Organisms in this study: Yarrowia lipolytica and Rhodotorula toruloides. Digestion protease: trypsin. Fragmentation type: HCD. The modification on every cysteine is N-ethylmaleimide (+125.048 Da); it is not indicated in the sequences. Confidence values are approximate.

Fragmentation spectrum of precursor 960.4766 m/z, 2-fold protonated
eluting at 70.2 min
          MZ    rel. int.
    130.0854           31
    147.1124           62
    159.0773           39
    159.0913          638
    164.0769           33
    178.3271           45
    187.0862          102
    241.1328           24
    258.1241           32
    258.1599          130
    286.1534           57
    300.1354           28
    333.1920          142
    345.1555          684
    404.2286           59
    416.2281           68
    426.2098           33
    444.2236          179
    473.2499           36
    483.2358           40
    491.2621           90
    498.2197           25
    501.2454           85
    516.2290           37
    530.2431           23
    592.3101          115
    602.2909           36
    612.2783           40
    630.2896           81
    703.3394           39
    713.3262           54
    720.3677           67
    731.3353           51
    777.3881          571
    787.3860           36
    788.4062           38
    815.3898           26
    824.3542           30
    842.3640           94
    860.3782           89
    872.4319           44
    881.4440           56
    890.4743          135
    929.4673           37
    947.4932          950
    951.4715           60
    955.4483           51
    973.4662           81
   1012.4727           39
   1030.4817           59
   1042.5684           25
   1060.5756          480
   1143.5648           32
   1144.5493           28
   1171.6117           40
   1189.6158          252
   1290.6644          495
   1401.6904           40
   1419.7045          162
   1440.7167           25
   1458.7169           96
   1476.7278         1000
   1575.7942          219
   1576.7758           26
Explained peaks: [(147.1124, "y1 +K"), (333.1920, "y2 +W"), (404.2286, "y3 +A"), (491.2621, "y4 +S"), (592.3101, "y5 +T"), (720.3677, "y6 +Q"), (777.3881, "y7 +G"), (890.4743, "y8 +I"), (947.4932, "y9 +G"), (1060.5756, "y10 +I"), (1189.6158, "y11 +E"), (1290.6644, "y12 +T"), (1419.7045, "y13 +E"), (1476.7278, "y14 +G"), (1575.7942, "y15 +V"), (788.4062, "y15++"), (881.4440, "y16++ +W"), (159.0773, "b2 +SA"), (345.1555, "b3 +W"), (444.2236, "b4 +V"), (501.2454, "b5 +G"), (630.2896, "b6 +E"), (731.3353, "b7 +T"), (860.3782, "b8 +E"), (973.4662, "b9 +I"), (1030.4817, "b10 +G"), (1143.5648, "b11 +I"), (130.0854, "y1-NH3"), (473.2499, "y4-H2O"), (703.3394, "y6-NH3"), (1042.5684, "y10-H2O"), (1171.6117, "y11-H2O"), (1401.6904, "y13-H2O"), (1458.7169, "y14-H2O"), (872.4319, "y16-H2O++"), (426.2098, "b4-H2O"), (483.2358, "b5-H2O"), (612.2783, "b6-H2O"), (713.3262, "b7-H2O"), (842.3640, "b8-H2O"), (955.4483, "b9-H2O"), (1012.4727, "b10-H2O"), (416.2281, "a4"), (602.2909, "a6"), (951.4715, "precursor-H2O++"), (258.1241, "AW internal"), (258.1599, "WV-CO internal"), (286.1534, "WV internal"), (159.0913, "immonium W")]
Matches:
  SAWVGETEIGIGQTSAWK - 99%
Modifications: none; Calculated mass: 1918.9425 Da; Cleavages seen: 16 of 17; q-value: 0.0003